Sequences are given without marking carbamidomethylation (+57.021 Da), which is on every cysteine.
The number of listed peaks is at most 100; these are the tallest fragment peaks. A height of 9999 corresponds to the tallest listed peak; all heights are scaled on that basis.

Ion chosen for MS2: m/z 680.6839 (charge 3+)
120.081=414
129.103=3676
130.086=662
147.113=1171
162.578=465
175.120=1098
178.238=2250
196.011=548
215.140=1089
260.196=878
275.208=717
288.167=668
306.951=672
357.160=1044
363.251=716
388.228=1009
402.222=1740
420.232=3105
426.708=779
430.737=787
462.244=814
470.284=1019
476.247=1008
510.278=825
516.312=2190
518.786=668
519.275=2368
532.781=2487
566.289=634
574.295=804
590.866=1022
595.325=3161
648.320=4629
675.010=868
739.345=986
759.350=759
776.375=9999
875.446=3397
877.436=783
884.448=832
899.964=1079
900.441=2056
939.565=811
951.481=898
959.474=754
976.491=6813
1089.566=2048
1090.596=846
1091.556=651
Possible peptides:
1. KLDTHPCVITVQEMAAAR - very high, 99%
Modified residues: only the fixed ones; Protein: Heat shock protein 75 kDa, mitochondrial (LOC113508241, A0A7E5X1F1); Protein's organism: Trichoplusia ni; Observed mass: 2039.030 Da; Residues the ladder does not order: K1-H5, P6-C7
Fragment matches:
  175.120 y1
  215.140 internal-IT
  357.160 internal-PCV
  388.228 y4
  426.708 b7^2+
  476.247 b8^2+
  519.275 y5
  532.781 b9^2+
  574.295 b10-H2O^2+
  595.325 b5
  648.320 y6
  675.010 precursor-NH3^3+
  759.350 y7-NH3
  776.375 y7
  875.446 y8
  951.481 b8
  959.474 y9-NH3
  976.491 y9
  1089.566 y10

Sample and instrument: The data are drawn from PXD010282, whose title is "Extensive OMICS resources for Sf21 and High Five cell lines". The study covers Spodoptera frugiperda and Trichoplusia ni. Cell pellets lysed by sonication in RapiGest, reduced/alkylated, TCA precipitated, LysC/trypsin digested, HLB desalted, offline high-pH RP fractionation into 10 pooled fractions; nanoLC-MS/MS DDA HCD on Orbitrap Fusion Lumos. The digesting enzyme was trypsin. Note that fragments of known charge are reported as if singly charged.